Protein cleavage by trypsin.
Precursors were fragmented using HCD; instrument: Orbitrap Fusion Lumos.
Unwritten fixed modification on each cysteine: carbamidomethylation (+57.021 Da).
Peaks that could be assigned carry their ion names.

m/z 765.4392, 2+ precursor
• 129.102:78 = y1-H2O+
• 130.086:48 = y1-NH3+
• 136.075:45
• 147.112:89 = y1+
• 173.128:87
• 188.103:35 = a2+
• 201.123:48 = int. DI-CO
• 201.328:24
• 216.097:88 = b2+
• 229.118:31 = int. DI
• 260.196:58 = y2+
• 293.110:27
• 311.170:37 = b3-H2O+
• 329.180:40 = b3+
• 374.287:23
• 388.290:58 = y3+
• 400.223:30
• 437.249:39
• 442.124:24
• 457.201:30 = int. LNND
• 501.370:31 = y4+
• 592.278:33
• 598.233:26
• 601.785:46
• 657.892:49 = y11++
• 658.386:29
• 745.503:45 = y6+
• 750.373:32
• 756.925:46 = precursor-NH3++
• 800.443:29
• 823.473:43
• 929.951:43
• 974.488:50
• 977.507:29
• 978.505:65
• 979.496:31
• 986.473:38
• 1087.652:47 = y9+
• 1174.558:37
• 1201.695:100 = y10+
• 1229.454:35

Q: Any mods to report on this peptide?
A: No reportable modification.

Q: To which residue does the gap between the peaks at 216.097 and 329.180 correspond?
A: The interval measures 113.083 and matches leucine or isoleucine (L/I), residue mass 113.084.

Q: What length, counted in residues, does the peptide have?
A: 13 residues.

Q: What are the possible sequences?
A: NTLNNDIMLIKLK
Confidence: confident
Other candidates: none

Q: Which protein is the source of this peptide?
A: Serine protease 1 (PRSS1, P00760, Bos taurus), residues 102 to 114.

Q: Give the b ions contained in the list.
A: b2 and b3.